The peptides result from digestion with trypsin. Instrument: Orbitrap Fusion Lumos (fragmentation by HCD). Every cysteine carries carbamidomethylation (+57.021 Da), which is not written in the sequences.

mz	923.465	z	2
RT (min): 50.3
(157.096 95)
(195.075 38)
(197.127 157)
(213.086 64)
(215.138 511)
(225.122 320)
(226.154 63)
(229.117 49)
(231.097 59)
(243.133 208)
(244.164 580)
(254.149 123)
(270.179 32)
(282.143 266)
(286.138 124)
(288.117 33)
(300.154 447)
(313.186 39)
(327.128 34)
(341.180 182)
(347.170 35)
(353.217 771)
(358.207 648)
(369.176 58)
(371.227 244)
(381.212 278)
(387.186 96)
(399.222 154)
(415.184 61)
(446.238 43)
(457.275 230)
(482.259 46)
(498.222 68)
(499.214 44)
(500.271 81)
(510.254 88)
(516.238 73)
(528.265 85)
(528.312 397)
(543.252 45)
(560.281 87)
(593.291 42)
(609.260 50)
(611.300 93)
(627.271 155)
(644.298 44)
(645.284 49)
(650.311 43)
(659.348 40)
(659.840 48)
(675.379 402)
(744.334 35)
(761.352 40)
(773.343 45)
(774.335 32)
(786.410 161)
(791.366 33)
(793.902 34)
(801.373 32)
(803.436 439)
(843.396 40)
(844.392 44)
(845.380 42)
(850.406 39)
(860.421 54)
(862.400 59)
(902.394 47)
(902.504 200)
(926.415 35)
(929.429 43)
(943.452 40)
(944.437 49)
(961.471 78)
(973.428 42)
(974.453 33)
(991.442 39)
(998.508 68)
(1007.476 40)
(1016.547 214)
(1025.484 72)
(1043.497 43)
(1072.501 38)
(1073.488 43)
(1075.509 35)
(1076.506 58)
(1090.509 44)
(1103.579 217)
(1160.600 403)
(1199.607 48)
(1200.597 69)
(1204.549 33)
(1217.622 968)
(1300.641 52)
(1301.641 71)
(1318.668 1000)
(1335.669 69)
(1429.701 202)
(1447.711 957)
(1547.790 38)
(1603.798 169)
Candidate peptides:
1. EIGVETGGSNVQFAVNPK (secure, 99%)
Mods: none
Elemental formula: C80H128N22O28
Share of listed intensity explained: 76%
What each peak is: 157.096 int(GV), 213.086 int(ET-H2O), 215.138 a2, 225.122 b2-H2O, 226.154 y2-H2O, 229.117 int(VE), 231.097 int(ET), 243.133 b2, 244.164 y2, 270.179 int(IGV), 282.143 b3-H2O, 286.138 int(GVE), 288.117 int(ETG), 300.154 b3, 341.180 y3-NH3, 347.170 int(QFA), 358.207 y3, 371.227 a4, 381.212 b4-H2O, 387.186 int(GVET), 399.222 b4, 446.238 int(VQFA), 457.275 y4, 500.271 a5, 510.254 b5-H2O, 528.265 b5, 528.312 y5, 611.300 b6-H2O, 659.840 y13²⁺, 675.379 y6, 786.410 y7-NH3, 803.436 y7, 902.504 y8, 926.415 b10-H2O, 1016.547 y9, 1025.484 b11-H2O, 1043.497 b11, 1103.579 y10, 1160.600 y11, 1199.607 y12-H2O, 1200.597 y12-NH3, 1217.622 y12, 1301.641 y13-NH3, 1318.668 y13, 1429.701 y14-H2O, 1447.711 y14, 1603.798 y16